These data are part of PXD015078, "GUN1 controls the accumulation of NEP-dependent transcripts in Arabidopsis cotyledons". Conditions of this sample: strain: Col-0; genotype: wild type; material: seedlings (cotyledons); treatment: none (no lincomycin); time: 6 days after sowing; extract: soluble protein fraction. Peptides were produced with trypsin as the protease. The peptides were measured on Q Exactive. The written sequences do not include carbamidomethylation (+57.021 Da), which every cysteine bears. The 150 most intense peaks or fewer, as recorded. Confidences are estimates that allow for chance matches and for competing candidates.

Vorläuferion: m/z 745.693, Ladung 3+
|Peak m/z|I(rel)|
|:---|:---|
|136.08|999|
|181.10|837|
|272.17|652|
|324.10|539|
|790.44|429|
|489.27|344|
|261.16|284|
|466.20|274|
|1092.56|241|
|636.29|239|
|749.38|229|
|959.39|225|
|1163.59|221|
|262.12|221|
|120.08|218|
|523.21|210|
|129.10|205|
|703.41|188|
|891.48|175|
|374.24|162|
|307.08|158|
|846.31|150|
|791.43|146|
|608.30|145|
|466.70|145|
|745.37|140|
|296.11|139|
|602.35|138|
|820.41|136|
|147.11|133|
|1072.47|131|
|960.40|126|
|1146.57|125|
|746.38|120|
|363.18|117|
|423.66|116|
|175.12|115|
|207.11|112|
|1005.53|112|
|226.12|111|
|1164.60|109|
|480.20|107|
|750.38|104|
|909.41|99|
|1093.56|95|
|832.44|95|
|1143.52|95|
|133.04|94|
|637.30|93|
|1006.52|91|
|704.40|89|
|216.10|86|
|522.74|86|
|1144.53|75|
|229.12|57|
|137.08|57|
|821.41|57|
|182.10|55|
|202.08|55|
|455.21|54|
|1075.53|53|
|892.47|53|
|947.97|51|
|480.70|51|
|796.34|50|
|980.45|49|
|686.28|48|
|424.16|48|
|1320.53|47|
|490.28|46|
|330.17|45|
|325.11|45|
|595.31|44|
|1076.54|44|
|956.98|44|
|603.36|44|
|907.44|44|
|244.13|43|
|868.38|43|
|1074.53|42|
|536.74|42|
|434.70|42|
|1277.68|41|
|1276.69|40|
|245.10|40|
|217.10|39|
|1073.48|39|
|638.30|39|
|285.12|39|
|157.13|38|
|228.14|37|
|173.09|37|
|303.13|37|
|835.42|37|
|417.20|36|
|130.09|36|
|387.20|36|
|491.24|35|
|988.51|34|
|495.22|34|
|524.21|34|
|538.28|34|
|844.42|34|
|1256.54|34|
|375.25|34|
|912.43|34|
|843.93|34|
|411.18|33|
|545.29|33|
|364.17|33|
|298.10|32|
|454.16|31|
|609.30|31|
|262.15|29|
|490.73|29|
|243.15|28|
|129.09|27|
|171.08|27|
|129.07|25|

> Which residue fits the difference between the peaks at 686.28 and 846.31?
The match is cysteine (C) with carbamidomethylation: gap 160.03, residue mass 160.03.

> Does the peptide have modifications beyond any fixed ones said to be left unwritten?
Negative.

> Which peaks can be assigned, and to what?
129.10,y1-H2O+
130.09,y1-NH3+
133.04,imm. C(cam)
136.08,imm. Y
137.08,imm. Y isotope
147.11,y1+
202.08,internal-SN
216.10,internal-NT
226.12,internal-PQ
228.14,internal-LN
229.12,internal-ID
243.15,y2-H2O+
244.13,y2-NH3+
261.16,y2+
285.12,internal-SNT-H2O
296.11,a2+
298.10,internal-HC
303.13,internal-SNT
324.10,b2+
325.11,b2+ isotope
363.18,internal-PQH
374.24,y3+
375.25,y3+ isotope
387.20,y7-NH3++
411.18,internal-HCI
417.20,internal-STID
423.66,b6++
424.16,b6++ isotope
480.20,b7++
480.70,b7++ isotope
489.27,y4+
490.28,y4+ isotope
523.21,internal-CPQH
536.74,b8++
538.28,y10-NH3++
602.35,y5+
603.36,y5+ isotope
636.29,internal-PQHCI
637.30,internal-PQHCI isotope
638.30,internal-PQHCI 2nd isotope
686.28,b5+
703.41,y6+
749.38,internal-PQHCIL
750.38,internal-PQHCIL isotope
790.44,y7+
791.43,y7+ isotope
835.42,y15-NH3++
843.93,y15++
844.42,y15++ isotope
846.31,b6+
891.48,y8+
947.97,y17-NH3++
959.39,b7+
960.40,b7+ isotope
988.51,y9-NH3+
1005.53,y9+
1072.47,b8+
1073.48,b8+ isotope
1075.53,y10-NH3+
1076.54,y10-NH3+ isotope
1092.56,y10+
1143.52,b9+
1146.57,y11-NH3+
1163.59,y11+
1164.60,y11+ isotope
1276.69,y12+
1277.68,y12+ isotope

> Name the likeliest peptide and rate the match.
1. YCPQHCILASNTSTIDLNK (confidence 99%)

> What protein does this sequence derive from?
Peroxisomal fatty acid beta-oxidation multifunctional protein MFP2 (MFP2, Q9ZPI5), residues 416 to 434; the same sequence is also encoded elsewhere (other genes: 2).

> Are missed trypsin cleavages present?
None present.

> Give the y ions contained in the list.
y1, y2, y3, y4, y5, y6, y7, y8, y9, y10, y11, y12 and y15.

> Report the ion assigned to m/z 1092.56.
The signal at m/z 1092.56 is annotated y10+: the last 10 residues (SNTSTIDLNK), charge 1+.